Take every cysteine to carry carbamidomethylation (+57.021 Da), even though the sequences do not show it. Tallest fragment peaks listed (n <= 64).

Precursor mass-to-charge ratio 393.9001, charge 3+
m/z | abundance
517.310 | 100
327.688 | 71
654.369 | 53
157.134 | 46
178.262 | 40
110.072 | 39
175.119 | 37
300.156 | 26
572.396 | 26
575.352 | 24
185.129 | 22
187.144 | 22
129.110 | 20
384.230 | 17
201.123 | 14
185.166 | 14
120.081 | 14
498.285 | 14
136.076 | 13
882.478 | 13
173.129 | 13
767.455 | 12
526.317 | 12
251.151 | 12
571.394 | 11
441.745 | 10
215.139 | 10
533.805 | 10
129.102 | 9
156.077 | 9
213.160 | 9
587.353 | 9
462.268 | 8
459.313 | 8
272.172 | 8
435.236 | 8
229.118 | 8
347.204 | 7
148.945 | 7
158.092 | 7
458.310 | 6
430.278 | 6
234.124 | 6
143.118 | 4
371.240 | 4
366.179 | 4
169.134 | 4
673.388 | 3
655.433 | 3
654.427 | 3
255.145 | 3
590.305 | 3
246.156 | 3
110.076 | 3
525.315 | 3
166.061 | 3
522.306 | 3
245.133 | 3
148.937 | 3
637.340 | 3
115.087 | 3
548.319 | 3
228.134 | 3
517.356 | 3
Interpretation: LALDIHGLTAR
Probability correct: 0.99
Other contenders: none
Chemical formula: C52H90N16O15
Calculated mass: 1178.6772 Da
Mass error: +1.1 ppm
Bonds covered: 9 of 10
Taxon: Rhizobium etli
Precursor neutral mass: 1178.678 Da
Order not fixed by the main ion series: G7-L8
Assigned peaks: 517.31 [y5], 327.69 [y6^2], 654.37 [y6], 157.13 [a2], 110.07 [immonium H], 175.12 [y1], 300.16 [ALD internal], 185.13 [b2], 187.14 [LT-28 internal], 384.23 [y7^2], 201.12 [LD-28 internal], 498.29 [y9^2], 882.48 [y8], 767.46 [y7], 251.15 [IH internal], 441.75 [y8^2], 215.14 [LT internal], 533.81 [y10^2], 229.12 [LD internal], 347.20 [y3], 158.09 [y1-17], 366.18 [DIH internal], 246.16 [y2], 637.34 [y6-17]

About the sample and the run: organism=Rhizobium etli CFN 42. Sample conditions: strain: CFN42; material: free-living cells; setting: free-living culture; time: 6 h growth; medium: minimal medium with ammonium chloride and succinate. The protein sample was treated with trypsin for digestion. Which instrument and fragmentation? LTQ and HCD.